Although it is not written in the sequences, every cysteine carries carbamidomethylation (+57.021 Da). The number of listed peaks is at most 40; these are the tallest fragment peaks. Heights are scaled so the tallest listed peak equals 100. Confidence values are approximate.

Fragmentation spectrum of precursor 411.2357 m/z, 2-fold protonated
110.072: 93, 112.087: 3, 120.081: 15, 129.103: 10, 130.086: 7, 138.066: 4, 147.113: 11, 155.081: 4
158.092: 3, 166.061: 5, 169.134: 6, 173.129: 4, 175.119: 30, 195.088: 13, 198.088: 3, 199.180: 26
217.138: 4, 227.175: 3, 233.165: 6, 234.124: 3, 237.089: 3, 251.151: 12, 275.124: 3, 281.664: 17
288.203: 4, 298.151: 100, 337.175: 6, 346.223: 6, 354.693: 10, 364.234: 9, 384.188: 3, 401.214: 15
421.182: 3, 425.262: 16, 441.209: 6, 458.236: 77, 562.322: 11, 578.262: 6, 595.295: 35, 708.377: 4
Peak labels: 175.119 [y(1)+ +R] | 401.214 [y(3)+ +PE] | 458.236 [y(4)+ +G] | 595.295 [y(5)+ +H] | 298.151 [y(5)++] | 708.377 [y(6)+ +L] | 354.693 [y(6)++] | 227.175 [b(2)+ +LL] | 364.234 [b(3)+ +H] | 158.092 [y(1)-NH3+] | 384.188 [y(3)-NH3+] | 441.209 [y(4)-NH3+] | 578.262 [y(5)-NH3+] | 346.223 [b(3)-H2O+] | 199.180 [a(2)+] | 155.081 [internal GP] | 195.088 [internal HG] | 251.151 [internal LH] | 421.182 [internal HGPE] | 110.072 [Imm-H] | 112.087 [Imm-R-NH3]
First choice: LLHGPER (confident, 99%)
Mods: none | Chemical formula: C36H60N12O10 | Precursor mass error: +1.6 ppm | Matched intensity: 77% | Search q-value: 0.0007 | From protein: Tyrosine specific protein phosphatases domain-containing protein (CHLRE_07g325724v5, A0A2K3DJD8) | Position in protein: 397-403 | Neutral mass: 820.457 Da | Residues whose order the peaks leave open: P5-E6

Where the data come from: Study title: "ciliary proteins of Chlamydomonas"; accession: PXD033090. The sample was sourced from Chlamydomonas reinhardtii. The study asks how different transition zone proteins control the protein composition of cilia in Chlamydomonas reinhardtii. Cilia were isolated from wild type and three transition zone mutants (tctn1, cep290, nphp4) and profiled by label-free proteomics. Sample details: strain: 21gr (CC-1690, mt+); genotype: wild type; material: cilia. The digest was prepared with trypsin. Fragmentation: HCD; instrument: Q Exactive HF.